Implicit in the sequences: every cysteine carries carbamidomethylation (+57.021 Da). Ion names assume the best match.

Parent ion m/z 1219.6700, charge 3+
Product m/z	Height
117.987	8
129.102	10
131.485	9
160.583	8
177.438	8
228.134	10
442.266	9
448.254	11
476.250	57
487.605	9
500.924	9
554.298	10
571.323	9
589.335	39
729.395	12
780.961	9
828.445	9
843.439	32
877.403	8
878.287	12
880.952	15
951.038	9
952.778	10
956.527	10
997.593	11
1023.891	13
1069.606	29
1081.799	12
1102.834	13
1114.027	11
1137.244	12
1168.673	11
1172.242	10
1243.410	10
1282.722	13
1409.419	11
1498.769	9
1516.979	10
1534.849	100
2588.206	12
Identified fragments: y7+ = 729.40, y8+ +N = 843.44, y9+ +I = 956.53, y10+ +L = 1069.61, y11+ +V = 1168.67, y12+ +N = 1282.72, y30++ = 1534.85, b4+ = 476.25, b5+ +I = 589.34, y1-H2O+ = 129.10, b5-H2O+ = 571.32, a4+ = 448.25, int(VQ) = 228.13, int(TVQI) = 442.27
First choice: FTVQIPPSQSTPVKPVPATTAVQNVLINPSMIGPK - 0.60
Observed mass: 3655.988 Da

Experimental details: Derived from Homo sapiens. Experimental condition: strain: K562; material: cytoplasmic fraction; extract: total protein; method: nanoLC-MS/MS Q Exactive Plus, data-dependent. Proteins were proteolysed with trypsin. Fragmented using HCD.